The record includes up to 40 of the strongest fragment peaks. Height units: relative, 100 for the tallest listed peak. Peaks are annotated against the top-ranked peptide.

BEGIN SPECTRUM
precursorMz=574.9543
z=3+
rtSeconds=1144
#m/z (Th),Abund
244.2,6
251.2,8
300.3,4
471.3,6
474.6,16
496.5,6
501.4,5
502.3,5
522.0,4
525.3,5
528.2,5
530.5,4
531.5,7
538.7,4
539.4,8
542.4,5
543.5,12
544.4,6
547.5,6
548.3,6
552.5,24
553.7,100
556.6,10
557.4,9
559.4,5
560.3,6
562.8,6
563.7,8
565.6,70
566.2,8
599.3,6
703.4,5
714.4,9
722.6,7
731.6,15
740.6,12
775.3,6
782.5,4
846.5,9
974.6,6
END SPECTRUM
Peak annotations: 553.7 -> b9-H2O++, 474.6 -> y8++, 731.6 -> y12++ or b12-H2O++, 740.6 -> b12++, 846.5 -> b7+, 714.4 -> y6+, 539.4 -> y9++, 775.3 -> b6+, 471.3 -> y4+, 562.8 -> b9++, 244.2 -> y2+, 599.3 -> y5+, 300.3 -> y5++
Sequence: (+57.02)-GM(+15.99)VREEAYDKVQPK
Assignment confidence: moderate
Observed mass: 1721.841 Da

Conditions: Species of origin: Staphylococcus aureus subsp. aureus str. Newman. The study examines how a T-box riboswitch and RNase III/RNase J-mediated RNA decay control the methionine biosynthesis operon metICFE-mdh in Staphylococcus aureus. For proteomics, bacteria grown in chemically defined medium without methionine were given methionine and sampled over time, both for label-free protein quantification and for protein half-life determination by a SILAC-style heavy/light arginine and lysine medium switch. Sample conditions: strain: Newman; material: cells; medium: chemically defined medium without methionine; treatment: methionine addition after methionine deprivation; dose: 10 mM methionine; time: 60 min after methionine addition; method: Orbitrap Elite, label-free. Enzyme: trypsin. Peptide fragmentation: CID. MS2 resolution: low (0.5 m/z tolerance).